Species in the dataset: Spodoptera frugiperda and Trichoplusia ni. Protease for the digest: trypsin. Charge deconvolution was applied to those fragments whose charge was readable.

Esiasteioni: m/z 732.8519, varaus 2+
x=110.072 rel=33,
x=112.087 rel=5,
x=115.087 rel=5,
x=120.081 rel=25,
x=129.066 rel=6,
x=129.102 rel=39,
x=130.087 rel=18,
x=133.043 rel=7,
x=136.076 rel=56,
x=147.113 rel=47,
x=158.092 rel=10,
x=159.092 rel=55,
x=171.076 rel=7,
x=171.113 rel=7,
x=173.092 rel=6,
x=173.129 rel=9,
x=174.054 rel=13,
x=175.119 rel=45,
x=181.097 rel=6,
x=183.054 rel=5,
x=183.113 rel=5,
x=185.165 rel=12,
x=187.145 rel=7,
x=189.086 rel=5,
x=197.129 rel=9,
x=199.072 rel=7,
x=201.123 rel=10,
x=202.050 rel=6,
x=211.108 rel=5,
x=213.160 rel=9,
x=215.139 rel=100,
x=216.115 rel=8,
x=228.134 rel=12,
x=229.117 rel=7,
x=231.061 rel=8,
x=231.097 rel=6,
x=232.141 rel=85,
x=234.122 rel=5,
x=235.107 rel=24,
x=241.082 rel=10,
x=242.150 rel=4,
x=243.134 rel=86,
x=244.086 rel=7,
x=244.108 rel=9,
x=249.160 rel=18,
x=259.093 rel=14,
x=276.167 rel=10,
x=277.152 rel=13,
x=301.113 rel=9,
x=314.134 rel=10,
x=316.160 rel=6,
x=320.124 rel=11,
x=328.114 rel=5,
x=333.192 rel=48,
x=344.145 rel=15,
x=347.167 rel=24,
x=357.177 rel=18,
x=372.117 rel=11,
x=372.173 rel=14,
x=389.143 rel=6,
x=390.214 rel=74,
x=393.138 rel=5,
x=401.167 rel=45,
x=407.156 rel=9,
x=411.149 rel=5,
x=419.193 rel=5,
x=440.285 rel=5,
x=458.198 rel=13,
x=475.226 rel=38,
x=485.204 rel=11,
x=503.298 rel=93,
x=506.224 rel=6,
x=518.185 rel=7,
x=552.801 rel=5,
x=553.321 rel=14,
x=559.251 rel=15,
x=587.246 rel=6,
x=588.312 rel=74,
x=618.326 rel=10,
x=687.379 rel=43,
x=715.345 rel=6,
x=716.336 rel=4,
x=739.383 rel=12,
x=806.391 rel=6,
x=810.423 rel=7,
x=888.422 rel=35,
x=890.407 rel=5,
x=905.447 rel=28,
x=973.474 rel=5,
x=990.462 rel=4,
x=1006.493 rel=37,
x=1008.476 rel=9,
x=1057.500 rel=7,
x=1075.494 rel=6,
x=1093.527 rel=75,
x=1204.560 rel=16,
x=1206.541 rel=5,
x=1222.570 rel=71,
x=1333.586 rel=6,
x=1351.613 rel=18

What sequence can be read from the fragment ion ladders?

For the precursor at m/z 732.8519 in charge state 2+, the neutral mass is 1463.689 Da.

y series, read from the C-terminus, starting from water plus a proton (19.018):
y1 175.119: +156.101 = R
y2 232.141: +57.022 = G
y3 347.167: +115.026 = D
y4 475.226: +128.059 = Q
y5 588.312: +113.086 = L/I
y6 687.379: +99.067 = V
y? 905.447: +218.068 = possibly A + M(+15.99), or M + S
y? 1006.493: +101.046 = T
y? 1093.527: +87.034 = S
y? 1222.570: +129.043 = E
y? 1351.613: +129.043 = E
From the final y ion to the whole peptide (MH+): 113.08 = L/I

b series, reading in from the N-terminus, initial value a proton (1.007):
b2 243.134: +242.127 = possibly E + L/I, or K + N
b3 372.173: +129.039 = E

These steps get as far as LEEST<gap 218.068>VLQDGR, leaving the gaps open. L stands for leucine or isoleucine, which have the same mass.

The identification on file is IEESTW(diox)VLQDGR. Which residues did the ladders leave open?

218.068 = W(diox) (calculated 218.069)
Peptide mass: 1463.689 Da (calculated).

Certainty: 90%
Assignments: [(112.087, "Imm-R-NH3"), (158.092, "y_1-NH3"), (159.092, "Imm-W"), (171.076, "int ST-H2O"), (175.119, "y_1"), (185.165, "int VL-CO"), (189.086, "int ST"), (213.160, "int VL"), (215.139, "a_2"), (231.097, "int EE-CO"), (232.141, "y_2"), (241.082, "int EE-H2O"), (242.150, "int LQ"), (243.134, "b_2"), (259.093, "int EE"), (301.113, "int QDG"), (320.124, "int TW(diox)"), (347.167, "y_3"), (357.177, "int LQD"), (372.173, "b_3"), (389.143, "int STW(diox)-H2O"), (407.156, "int STW(diox)"), (419.193, "int TW(diox)V"), (458.198, "y_4-NH3"), (475.226, "y_4"), (506.224, "int STW(diox)V"), (588.312, "y_5"), (687.379, "y_6"), (888.422, "y_7-NH3"), (905.447, "y_7"), (1006.493, "y_8"), (1093.527, "y_9"), (1204.560, "y_10-H2O"), (1222.570, "y_10"), (1351.613, "y_11")]